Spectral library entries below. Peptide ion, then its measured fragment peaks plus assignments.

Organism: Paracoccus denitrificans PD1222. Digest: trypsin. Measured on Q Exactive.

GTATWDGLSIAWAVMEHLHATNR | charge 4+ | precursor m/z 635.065
#1 175.12[17] y_1
#2 185.13[19] internal-IA
#3 187.09[16]
#4 201.12[21] internal-LS
#5 212.10[63] b_3-H2O
#6 227.51[19]
#7 258.12[52] internal-AW
#8 260.14[18]
#9 286.14[15] internal-DGL
#10 293.15[13]
#11 331.16[16] b_4
#12 424.73[14] y_7++
#13 461.24[15] y_4
#14 554.77[40] y_9++
#15 598.31[100] y_5
#16 604.30[59] y_10++
#17 639.83[74] y_11++
#18 652.35[22]
#19 711.39[36] y_6
#20 732.87[48] y_12++
#21 733.36[72] y_12++ M+1
#22 768.38[55] y_13++
#23 769.39[13]
#24 824.92[17] y_14++
#25 848.45[46] y_7
#26 868.43[18] y_15++
#27 868.95[16]
#28 929.51[39]
#29 977.50[18] y_8
#30 1108.52[38] y_9
#31 1109.54[19]
Confidence: 99%

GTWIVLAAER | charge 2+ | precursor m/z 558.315
#1 84.05[14] E-H2O immonium
#2 84.08[27]
#3 86.10[100] L/I immonium
#4 101.07[7]
#5 102.06[11] E immonium
#6 104.05[9]
#7 110.07[15]
#8 120.08[19]
#9 129.10[23]
#10 130.07[16]
#11 131.08[3] a_2
#12 136.08[8]
#13 141.07[3] b_2-H2O
#14 141.10[3]
#15 143.12[3]
#16 147.11[8]
#17 155.08[2]
#18 157.13[3] internal-LA-CO
#19 158.09[3] y_1-NH3
#20 159.08[6] b_2
#21 159.09[83] W immonium
#22 169.10[3]
#23 169.13[8]
#24 170.06[10]
#25 173.13[3]
#26 175.12[29] y_1
#27 183.15[3]
#28 185.13[3] internal-LA
#29 185.16[24] internal-IV-CO
#30 187.09[8]
#31 187.14[17]
#32 201.12[38]
#33 213.16[8] internal-IV
#34 215.14[14]
#35 217.14[6]
#36 226.12[8]
#37 229.12[13]
#38 235.11[4]
#39 244.13[7]
#40 245.13[3]
#41 247.08[4]
#42 255.15[4]
#43 263.10[6]
#44 266.09[3]
#45 272.18[15] internal-WI-CO
#46 287.13[3] y_2-NH3
#47 300.17[10] internal-WI
#48 304.16[3] y_2
#49 312.16[9]
#50 327.15[33] b_3-H2O
#51 328.19[3]
#52 330.17[18]
#53 345.16[10] b_3
#54 358.17[3] y_3-NH3
#55 375.20[10] y_3
#56 399.24[3] internal-WIV
#57 425.24[3]
#58 446.24[23] y_4
#59 458.24[4] b_4
#60 502.28[3]
#61 658.39[63] y_6
#62 714.44[3]
#63 771.48[25] y_7
#64 957.55[3] y_8
Confidence: 99%

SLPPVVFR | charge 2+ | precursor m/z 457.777
#1 66.52[11]
#2 70.07[100] P immonium
#3 72.08[8] V immonium
#4 84.05[1]
#5 84.08[3]
#6 86.10[97] L/I immonium
#7 87.06[3]
#8 97.15[1]
#9 101.07[5]
#10 102.06[1]
#11 110.07[2]
#12 112.09[3] R-NH3 immonium
#13 120.08[10] F immonium
#14 126.06[3]
#15 127.09[1]
#16 129.10[5]
#17 130.09[2]
#18 136.08[3]
#19 141.10[6]
#20 143.12[1]
#21 147.11[4]
#22 157.13[59]
#23 169.10[3]
#24 169.13[4] internal-PV-CO
#25 173.13[56] a_2
#26 175.12[8] y_1
#27 185.13[29]
#28 187.11[1]
#29 195.11[2] internal-PP
#30 197.13[6] internal-PV
#31 199.18[12]
#32 201.12[12] b_2
#33 226.12[4]
#34 227.18[12]
#35 242.15[5]
#36 244.09[2]
#37 253.19[1]
#38 262.14[8]
#39 294.18[2] internal-PPV
#40 298.21[7]
#41 309.19[36] y_5++
#42 322.19[1] y_2
#43 340.26[1]
#44 357.18[3]
#45 357.72[79] y_6++
#46 372.19[6]
#47 373.17[6]
#48 390.20[7]
#49 393.25[1] internal-PPVV
#50 421.26[8] y_3
#51 489.28[1]
#52 503.28[19]
#53 520.32[9] y_4
#54 560.27[1]
#55 590.33[5]
#56 600.35[2] y_5-NH3
#57 616.37[13]
#58 617.38[52] y_5
#59 714.43[28] y_6
#60 729.45[18]
#61 746.42[5]
#62 766.89[1]
#63 817.45[4]
Confidence: 99%

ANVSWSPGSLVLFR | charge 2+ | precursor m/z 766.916
#1 120.08[9] F immonium
#2 130.07[9]
#3 136.08[9]
#4 138.06[4]
#5 141.07[6]
#6 158.09[6] a_2
#7 159.09[21] W immonium
#8 169.06[12] b_2-NH3
#9 175.12[18] y_1
#10 185.13[4]
#11 186.09[97] b_2
#12 186.12[4] internal-NV-CO
#13 187.11[7] internal-VS
#14 199.18[5]
#15 214.12[4] internal-NV
#16 216.10[4]
#17 226.12[7]
#18 231.11[6]
#19 240.13[5]
#20 242.15[5]
#21 246.12[5] internal-SW-CO
#22 249.12[11]
#23 256.11[4] internal-SW-H2O
#24 257.16[7] a_3
#25 273.12[3]
#26 274.12[10] internal-SW
#27 283.14[4] internal-NVS-H2O
#28 285.16[25] b_3
#29 301.15[4] internal-NVS
#30 322.19[6] y_2
#31 327.17[5]
#32 337.15[6]
#33 354.18[15] b_4-H2O
#34 355.17[5]
#35 372.19[15] b_4
#36 403.16[6]
#37 426.21[4]
#38 435.27[9] y_3
#39 441.19[4]
#40 442.22[4]
#41 444.77[4] y_8++
#42 474.20[4]
#43 533.28[6]
#44 540.26[9] b_5-H2O
#45 627.29[6] b_6-H2O
#46 628.28[4]
#47 647.42[3] y_5
#48 711.39[8]
#49 719.34[4]
#50 791.48[7] y_7
#51 826.42[6]
#52 850.38[5]
#53 871.51[3] y_8-NH3
#54 888.53[100] y_8
#55 921.42[6]
#56 939.50[6]
#57 975.56[85] y_9
#58 992.48[6]
#59 1062.55[5]
#60 1157.57[5]
#61 1161.64[38] y_10
#62 1248.68[46] y_11
#63 1320.63[4]
#64 1347.74[5] y_12
Confidence: 99%